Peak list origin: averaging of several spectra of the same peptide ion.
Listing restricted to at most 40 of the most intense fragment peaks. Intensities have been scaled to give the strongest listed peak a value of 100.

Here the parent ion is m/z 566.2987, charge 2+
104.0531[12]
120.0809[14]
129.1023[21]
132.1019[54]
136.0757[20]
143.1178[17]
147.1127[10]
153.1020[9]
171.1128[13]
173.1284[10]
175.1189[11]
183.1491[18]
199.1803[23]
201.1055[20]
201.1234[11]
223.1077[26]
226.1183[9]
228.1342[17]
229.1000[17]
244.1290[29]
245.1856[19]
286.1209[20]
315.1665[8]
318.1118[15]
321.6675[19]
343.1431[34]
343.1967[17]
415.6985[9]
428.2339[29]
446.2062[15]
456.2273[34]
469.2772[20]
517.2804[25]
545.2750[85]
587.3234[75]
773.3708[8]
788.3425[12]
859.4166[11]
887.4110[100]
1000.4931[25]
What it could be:
- KDAMVPMGGLL	99%
Mods: none | Chemical formula: C49H86N12O14S2 | Intensity explained: 73% | Protein match: Tryptophanase (tnaA, P0A853) | Location: 270-280 | Taxon: Escherichia coli
Annotation: {"104.0531": "imm. M", "132.1019": "y1", "143.1178": "internal GL-28", "171.1128": "internal GL", "201.1055": "internal PM-28", "226.1183": "b2-18", "228.1342": "internal GGL", "229.1000": "internal PM", "244.1290": "b2", "245.1856": "y2", "286.1209": "internal PMG", "315.1665": "b3", "318.1118": "internal DAM", "321.6675": "b6^2+", "343.1431": "internal PMGG", "415.6985": "b8^2+", "446.2062": "b4", "456.2273": "internal PMGGL", "517.2804": "a5", "545.2750": "b5", "587.3234": "y6", "773.3708": "b7", "859.4166": "a9", "887.4110": "b9", "1000.4931": "b10"}

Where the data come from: The sample originates from Escherichia coli. Fragmentation technique: HCD.